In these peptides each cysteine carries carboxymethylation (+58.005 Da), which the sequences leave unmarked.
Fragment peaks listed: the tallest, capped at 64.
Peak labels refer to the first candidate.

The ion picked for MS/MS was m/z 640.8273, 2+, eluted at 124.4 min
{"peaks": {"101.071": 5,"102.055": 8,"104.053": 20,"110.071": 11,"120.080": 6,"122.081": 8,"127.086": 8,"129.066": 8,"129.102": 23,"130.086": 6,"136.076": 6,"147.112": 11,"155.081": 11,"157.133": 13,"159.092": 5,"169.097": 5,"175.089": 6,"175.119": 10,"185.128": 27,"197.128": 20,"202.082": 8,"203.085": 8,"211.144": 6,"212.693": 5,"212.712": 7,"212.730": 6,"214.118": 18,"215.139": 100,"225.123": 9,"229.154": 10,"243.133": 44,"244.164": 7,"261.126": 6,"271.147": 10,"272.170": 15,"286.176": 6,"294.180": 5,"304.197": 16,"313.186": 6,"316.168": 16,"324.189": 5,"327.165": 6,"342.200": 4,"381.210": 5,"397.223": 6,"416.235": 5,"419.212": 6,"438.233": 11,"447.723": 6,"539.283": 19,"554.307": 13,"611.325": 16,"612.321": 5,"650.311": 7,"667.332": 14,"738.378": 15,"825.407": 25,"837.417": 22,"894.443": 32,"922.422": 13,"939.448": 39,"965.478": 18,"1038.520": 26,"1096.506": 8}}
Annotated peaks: 147.112 y1 +K | 294.180 y2 +F | 381.210 y3 +S | 438.233 y4 +G | 539.283 y5 +T | 667.332 y6 +Q | 738.378 y7 +A | 825.407 y8 +S | 939.448 y9 +N | 1038.520 y10 +V | 243.133 b2 +EI | 342.200 b3 +V | 129.102 y1-H2O | 130.086 y1-NH3 | 650.311 y6-NH3 | 922.422 y9-NH3 | 225.123 b2-H2O | 324.189 b3-H2O | 102.055 a1 | 215.139 a2 | 202.082 int(NS) | 214.118 int(VN) | 101.071 Q immonium | 120.080 F immonium
Proposed peptides: {"EIVNSAQTGSFK": "almost certain, 99%"}
Modified residues: none
Error: -0.6 ppm
Explained intensity: 50%
Bond coverage: 10 of 11
Residues the ladder does not order: E1-I2

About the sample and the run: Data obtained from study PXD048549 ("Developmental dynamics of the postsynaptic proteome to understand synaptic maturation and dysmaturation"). Species listed for the study: Callithrix jacchus and Mus musculus. Sample conditions: health: normal; time: adult; extract: postsynaptic density fraction. Proteolysis: trypsin. Run on Q Exactive HF-X, fragmented with HCD.